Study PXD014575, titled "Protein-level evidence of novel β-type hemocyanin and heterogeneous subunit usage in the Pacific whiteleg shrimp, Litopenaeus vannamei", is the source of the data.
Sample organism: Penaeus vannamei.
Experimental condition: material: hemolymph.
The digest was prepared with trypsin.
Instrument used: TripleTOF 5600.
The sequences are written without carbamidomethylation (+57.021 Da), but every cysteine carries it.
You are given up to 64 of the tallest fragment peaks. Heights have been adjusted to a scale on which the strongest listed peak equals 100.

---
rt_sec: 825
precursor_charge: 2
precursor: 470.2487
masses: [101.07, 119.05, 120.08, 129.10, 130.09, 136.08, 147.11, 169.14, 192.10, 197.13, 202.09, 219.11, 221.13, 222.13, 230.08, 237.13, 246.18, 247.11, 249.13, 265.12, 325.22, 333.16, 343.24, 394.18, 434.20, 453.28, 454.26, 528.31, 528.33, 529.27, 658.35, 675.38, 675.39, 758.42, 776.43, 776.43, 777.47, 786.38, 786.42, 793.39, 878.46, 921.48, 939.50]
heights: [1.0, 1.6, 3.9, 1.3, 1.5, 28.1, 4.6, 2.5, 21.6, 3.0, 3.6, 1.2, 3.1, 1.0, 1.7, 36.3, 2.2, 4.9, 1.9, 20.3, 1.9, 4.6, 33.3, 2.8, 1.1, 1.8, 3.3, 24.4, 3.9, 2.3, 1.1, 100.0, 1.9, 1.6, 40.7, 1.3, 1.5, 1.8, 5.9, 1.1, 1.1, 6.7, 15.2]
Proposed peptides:
- YTFGQPVK | 99%
Mods: none; Error: -3.5 ppm; Share of listed intensity explained: 85%; Protein match: TEP1-F (C7M84_007739, A0A3R7MMK2); Taxon: Penaeus vannamei; Observed mass: 938.483 Da; Stretches of unproven order: G4-Q5
Fragment ions:
* 675.38 = y6
* 776.43 = y7
* 237.13 = a2
* 343.24 = y3
* 136.08 = Imm-Y
* 528.31 = y5
* 265.12 = b2
* 939.50 = prec
* 247.11 = b2-H2O
* 147.11 = y1
* 333.16 = int. FGQ
* 120.08 = Imm-F
* 454.26 = y4-NH3
* 221.13 = int. TF-CO
* 197.13 = int. PV
* 394.18 = b3-H2O
* 169.14 = int. PV-CO
* 246.18 = y2
* 249.13 = int. TF
* 453.28 = y4-H2O
* 758.42 = y7-H2O
* 130.09 = y1-NH3
* 129.10 = y1-H2O
* 793.39 = b7
* 658.35 = y6-NH3
* 101.07 = Imm-Q